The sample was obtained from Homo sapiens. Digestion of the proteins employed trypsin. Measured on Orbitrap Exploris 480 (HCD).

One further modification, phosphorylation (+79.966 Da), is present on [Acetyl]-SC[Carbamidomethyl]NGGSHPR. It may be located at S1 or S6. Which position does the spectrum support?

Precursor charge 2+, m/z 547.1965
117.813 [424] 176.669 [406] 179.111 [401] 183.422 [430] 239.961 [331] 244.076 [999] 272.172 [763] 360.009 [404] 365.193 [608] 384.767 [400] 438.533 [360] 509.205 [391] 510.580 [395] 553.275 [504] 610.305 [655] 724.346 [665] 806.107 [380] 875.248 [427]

The modification resides on S1; written in full, [Acetyl]-S[Phospho]C[Carbamidomethyl]NGGSHPR. Putting the modification on S1 matches y5 at 553.275, y6 at 610.305 and y7 at 724.346; putting it on S6 does not.

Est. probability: 99%
Peak annotations:
- y2, 272.172
- y5, 553.275
- y6, 610.305
- y7, 724.346